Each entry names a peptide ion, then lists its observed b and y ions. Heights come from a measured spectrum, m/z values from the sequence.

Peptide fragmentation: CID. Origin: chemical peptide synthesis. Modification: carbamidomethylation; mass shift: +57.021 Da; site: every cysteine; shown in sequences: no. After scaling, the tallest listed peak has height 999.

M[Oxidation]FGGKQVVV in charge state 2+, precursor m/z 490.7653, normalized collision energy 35
217.155	60	y2
295.111	40	b2
382.692	200	b7 2+
409.154	30	b4
432.226	999	b8 2+
629.398	10	y6
665.308	10	b6
686.420	80	y7
764.376	260	b7
863.444	110	b8

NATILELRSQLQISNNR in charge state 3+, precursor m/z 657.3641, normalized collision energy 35
287.135	30	b3
289.162	10	y2
366.193	20	y6 2+
400.219	60	b4
403.205	100	y3
422.735	60	y7 2+
456.269	30	b8 2+
486.765	20	y8 2+
490.237	260	y4
499.785	10	b9 2+
513.303	60	b5
530.281	50	y9 2+
563.814	140	b10 2+
603.321	230	y5
608.331	190	y10 2+
620.356	270	b11 2+
642.346	90	b6
664.873	190	y11 2+
684.386	280	b12 2+
729.395	350	y12 2+
731.379	210	y6
740.928	270	b13 2+
755.430	50	b7
784.444	180	b14 2+
785.937	999	y13 2+
841.465	30	b15 2+
842.479	779	y14 2+
844.464	130	y7
893.003	769	y15 2+
898.487	10	b16 2+
911.531	70	b8
928.521	20	y16 2+
998.563	20	b9
1059.554	30	y9
1126.621	50	b10
1239.706	20	b11

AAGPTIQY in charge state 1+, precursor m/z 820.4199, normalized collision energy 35
310.140	80	y2
398.203	93	b5
423.224	27	y3
511.287	919	b6
524.271	40	y4
621.324	932	y5
639.346	999	b7
678.346	906	y6
749.383	80	y7

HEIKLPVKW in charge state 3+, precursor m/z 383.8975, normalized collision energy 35
205.097	96	y1
254.648	42	b4 2+
265.160	999	y4 2+
267.109	202	b2
311.190	808	b5 2+
321.702	330	y5 2+
333.192	96	y2
359.716	32	b6 2+
409.250	42	b7 2+
432.261	85	y3
442.292	128	y7 2+
473.298	255	b8 2+
506.813	42	y8 2+
508.288	361	b4
529.313	967	y4
621.372	117	b5
642.397	74	y5
817.493	21	b7

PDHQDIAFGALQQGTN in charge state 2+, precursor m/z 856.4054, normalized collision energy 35
291.130	10	y3
350.146	40	b3
419.188	180	y4
478.204	70	b4
526.743	30	b10 2+
547.247	210	y5
583.285	30	b11 2+
593.231	240	b5
647.315	70	b12 2+
660.331	340	y6
706.315	799	b6
711.344	170	b13 2+
731.368	130	y7
739.855	60	b14 2+
750.365	30	y14 2+
777.353	749	b7
788.390	460	y8
790.379	350	b15 2+
924.421	999	b8
935.458	569	y9
981.442	190	b9
1006.495	619	y10
1052.480	649	b10
1119.579	100	y11
1165.564	649	b11
1234.606	30	y12
1293.622	490	b12
1362.665	30	y13
1421.681	140	b13
1478.702	30	b14